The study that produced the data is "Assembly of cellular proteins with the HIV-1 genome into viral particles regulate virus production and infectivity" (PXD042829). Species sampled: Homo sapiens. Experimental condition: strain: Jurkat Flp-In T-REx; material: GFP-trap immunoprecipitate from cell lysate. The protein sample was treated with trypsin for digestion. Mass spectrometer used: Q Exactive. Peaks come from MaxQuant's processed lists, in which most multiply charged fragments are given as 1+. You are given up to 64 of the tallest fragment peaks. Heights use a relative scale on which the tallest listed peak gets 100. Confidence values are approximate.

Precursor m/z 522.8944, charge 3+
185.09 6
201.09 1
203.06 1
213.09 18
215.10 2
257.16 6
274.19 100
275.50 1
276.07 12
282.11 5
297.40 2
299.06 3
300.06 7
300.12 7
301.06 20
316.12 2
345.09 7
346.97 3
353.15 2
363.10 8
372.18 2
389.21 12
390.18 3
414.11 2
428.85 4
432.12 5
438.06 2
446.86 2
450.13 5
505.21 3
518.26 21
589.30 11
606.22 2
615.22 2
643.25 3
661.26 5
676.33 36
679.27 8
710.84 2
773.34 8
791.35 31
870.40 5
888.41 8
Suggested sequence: TKC(+57.02)DSSPDSAEDVR - near certain
Formula: C60H99N19O28S; Precursor mass error: -0.9 ppm; Explained intensity: 84%; Protein match: Alpha-2-HS-glycoprotein (AHSG, P12763); Observed mass: 1565.661 Da
Fragment assignments: internal SP = 185.09 | internal AE = 201.09 | internal DS = 203.06 | internal PD = 213.09 | internal DV = 215.10 | y2-NH3 = 257.16 | y2 = 274.19 | internal C(+57.02)D = 276.07 | internal SPD-H2O = 282.11 | internal SPD = 300.12 | internal C(+57.02)DS-H2O = 345.09 | internal C(+57.02)DS = 363.10 | y3 = 389.21 | b3 = 390.18 | internal C(+57.02)DSS = 450.13 | b4 = 505.21 | y4 = 518.26 | y5 = 589.30 | internal PDSAED = 615.22 | b6-H2O = 661.26 | y6 = 676.33 | b6 = 679.27 | y7-H2O = 773.34 | y7 = 791.35 | y8-H2O = 870.40 | y8 = 888.41